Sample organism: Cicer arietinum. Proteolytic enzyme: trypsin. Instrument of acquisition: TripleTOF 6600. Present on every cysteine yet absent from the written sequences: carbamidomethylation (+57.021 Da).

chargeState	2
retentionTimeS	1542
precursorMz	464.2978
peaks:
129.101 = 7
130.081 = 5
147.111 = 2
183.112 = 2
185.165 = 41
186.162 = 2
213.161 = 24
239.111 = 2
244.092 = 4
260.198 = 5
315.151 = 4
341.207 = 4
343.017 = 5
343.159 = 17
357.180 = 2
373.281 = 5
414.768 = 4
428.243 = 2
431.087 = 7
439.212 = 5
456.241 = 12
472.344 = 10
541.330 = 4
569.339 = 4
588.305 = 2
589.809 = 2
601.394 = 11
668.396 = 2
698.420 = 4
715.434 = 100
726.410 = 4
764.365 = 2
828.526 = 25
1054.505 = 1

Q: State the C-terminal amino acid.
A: Residue: lysine (K).

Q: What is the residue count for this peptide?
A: Residue count: 8.

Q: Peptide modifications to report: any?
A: Nope.

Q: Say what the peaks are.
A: 129.101 y1-H2O; 147.111 y1; 185.165 a2; 213.161 b2; 244.092 internal NE; 260.198 y2; 343.159 internal NEV; 373.281 y3; 414.768 y7++; 439.212 b4-NH3; 456.241 b4; 472.344 y4; 601.394 y5; 668.396 b6; 698.420 y6-NH3; 715.434 y6; 828.526 y7

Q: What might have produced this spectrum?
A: VINEVLLK (confidence 99%)